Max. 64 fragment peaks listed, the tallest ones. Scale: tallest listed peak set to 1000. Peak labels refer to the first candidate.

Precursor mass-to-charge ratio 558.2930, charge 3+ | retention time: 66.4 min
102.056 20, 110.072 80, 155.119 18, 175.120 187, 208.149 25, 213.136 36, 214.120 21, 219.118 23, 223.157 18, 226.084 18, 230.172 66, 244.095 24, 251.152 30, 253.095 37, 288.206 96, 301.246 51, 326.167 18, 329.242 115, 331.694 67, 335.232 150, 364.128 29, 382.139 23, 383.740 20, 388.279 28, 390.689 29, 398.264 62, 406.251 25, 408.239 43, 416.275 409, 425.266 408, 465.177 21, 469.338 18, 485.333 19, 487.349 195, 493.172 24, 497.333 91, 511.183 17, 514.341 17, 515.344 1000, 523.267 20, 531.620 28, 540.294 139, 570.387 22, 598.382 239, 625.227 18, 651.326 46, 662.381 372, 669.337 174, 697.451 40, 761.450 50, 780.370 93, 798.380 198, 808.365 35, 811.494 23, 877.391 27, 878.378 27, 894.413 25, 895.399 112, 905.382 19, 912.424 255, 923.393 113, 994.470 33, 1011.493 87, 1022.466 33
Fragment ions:
b3 515.344
b2 416.275
y3 425.266
b4 662.381
y7 912.424
b4-CH4SO 598.382
y6 798.380
a3 487.349
y1 175.120
y5 669.337
y4 540.294
b1 329.242
y7-NH3 895.399
y2 288.206
y6-H2O 780.370
b3-H2O 497.333
y8 1011.493
Imm-H 110.072
intact tag 230.172
b2-H2O 398.264
a1 301.246
b5 761.450
y5-H2O 651.326
y3-NH3 408.239
b5-CH4SO 697.451
internal DH 253.095
y3(2+) 213.136
y8-NH3 994.470
internal HL 251.152
y6-H2O(2+) 390.689
internal EDH-H2O 364.128
a2 388.279
y7-H2O 894.413
internal NE 244.095
b6-CH4SO 811.494
internal EDH 382.139
internal VN 214.120
y4-NH3 523.267
Imm-E 102.056
y5-H2O(2+) 326.167
internal NE-H2O 226.084
internal HL-CO 223.157
internal EEDH 511.183
Top hit: [TMT6plex]-VSVM[Oxidation]VNEEDHLR
Match probability: 0.99
Calculated monoisotopic mass: 1671.8453 Da | Explained intensity: 87% | Protein's organism: Desulfitobacterium hafniense

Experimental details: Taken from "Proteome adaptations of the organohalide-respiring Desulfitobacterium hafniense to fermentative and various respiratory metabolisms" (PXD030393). Taxon: Desulfitobacterium hafniense DCB-2. Sample conditions: strain: DCB-2; material: cells; extract: OFF-Gel peptide fraction; fraction: 02. Cleavage enzyme: trypsin. Instrument: Orbitrap Fusion Lumos, HCD.